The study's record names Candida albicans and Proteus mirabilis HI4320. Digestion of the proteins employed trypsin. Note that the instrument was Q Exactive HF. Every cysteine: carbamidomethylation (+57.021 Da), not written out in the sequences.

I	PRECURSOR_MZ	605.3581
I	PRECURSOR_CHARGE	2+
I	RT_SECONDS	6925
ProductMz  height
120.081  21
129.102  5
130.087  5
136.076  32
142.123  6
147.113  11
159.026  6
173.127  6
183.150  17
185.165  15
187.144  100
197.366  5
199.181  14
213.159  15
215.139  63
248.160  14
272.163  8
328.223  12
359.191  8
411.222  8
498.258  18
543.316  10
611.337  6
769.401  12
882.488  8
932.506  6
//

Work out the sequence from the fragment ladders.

Precursor neutral mass is 1208.702 Da (m/z 605.3581, charge state 2+).

Starting from water plus a proton (19.018), the y series reads from the C-terminus:
y1 147.113: +128.095 = K
y2 248.160: +101.047 = T
y3 411.222: +163.062 = Y
y4 498.258: +87.036 = S
y5 611.337: +113.079 = L/I
y7 769.401: +158.064 = tentatively A + S, or G + T, order unknown
y8 882.488: +113.087 = L/I
Gap from the last y ion to MH+: 327.22 = a gap (residues unknown)

Series: b; read from: N-terminus; start: a proton (1.007):
b2 215.139: +214.132 = tentatively L/I + T, order unknown
b3 328.223: +113.084 = L/I

Putting the steps together: (214.132 Da)LL(158.064 Da)LSYTK. This is not a full sequence. L stands for leucine or isoleucine, which have the same mass.

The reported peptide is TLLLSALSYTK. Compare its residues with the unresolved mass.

- TL: calculated 214.132, observed 214.132
- SA: calculated 158.069, observed 158.064
The whole peptide comes to 1208.702 Da, against 1208.702 measured.

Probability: 0.99
Peak annotations:
a(2) 187.144
b(2) 215.139
immonium Y 136.076
y(4) 498.258
y(2) 248.160
b(3) 328.223
y(7) 769.401
y(1) 147.113
y(3) 411.222
y(8) 882.488
SALS internal 359.191
y(5) 611.337
y(1)-17 130.087
y(1)-18 129.102